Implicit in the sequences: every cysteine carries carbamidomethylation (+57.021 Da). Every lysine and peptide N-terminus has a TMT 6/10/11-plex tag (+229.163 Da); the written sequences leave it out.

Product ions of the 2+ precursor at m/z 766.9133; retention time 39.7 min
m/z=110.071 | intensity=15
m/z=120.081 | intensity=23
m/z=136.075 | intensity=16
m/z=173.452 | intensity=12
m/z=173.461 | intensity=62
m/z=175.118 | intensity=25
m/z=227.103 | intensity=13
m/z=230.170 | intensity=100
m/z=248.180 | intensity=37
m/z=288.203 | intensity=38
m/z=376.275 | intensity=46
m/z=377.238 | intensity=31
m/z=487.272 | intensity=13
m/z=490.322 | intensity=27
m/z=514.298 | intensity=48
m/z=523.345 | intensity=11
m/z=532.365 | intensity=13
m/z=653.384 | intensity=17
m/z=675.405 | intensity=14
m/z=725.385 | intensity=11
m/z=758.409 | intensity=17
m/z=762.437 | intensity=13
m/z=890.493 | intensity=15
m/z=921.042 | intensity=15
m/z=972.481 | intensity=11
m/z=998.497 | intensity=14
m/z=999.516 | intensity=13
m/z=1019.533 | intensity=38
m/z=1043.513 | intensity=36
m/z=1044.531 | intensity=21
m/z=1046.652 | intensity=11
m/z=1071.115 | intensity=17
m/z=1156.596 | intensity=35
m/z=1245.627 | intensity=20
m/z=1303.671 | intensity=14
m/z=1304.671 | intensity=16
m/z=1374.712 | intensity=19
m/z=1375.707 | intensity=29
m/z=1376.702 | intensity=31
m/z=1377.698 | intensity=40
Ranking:
* FIANSQEPEIR (high)
Formula: C65[13C]4H110N17[15N]O21; Calculated mass: 1531.8197 Da; Error: -5.0 ppm; Share of listed intensity explained: 49%; Cleavages seen: 9 of 10; Source protein: Protein MENT (MENT, Q9BUN1); Residues: 139-149; Measured neutral mass: 1531.812 Da
Interpreted peaks:
175.118 y1
288.203 y2
514.298 y4
972.481 y8
1043.513 y9
1156.596 y10
377.238 b1
490.322 b2
675.405 b4
762.437 b5
890.493 b6
1019.533 b7
1245.627 b9
758.409 precursor-NH3^2+
120.081 imm(F)
230.170 cleaved tag

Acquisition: Sample: Homo sapiens. Experimental condition: material: sperm from semen; clinical group: normal. Proteins were cut into peptides with trypsin. Mass spectrometer: Orbitrap Fusion. Fragmentation method: HCD.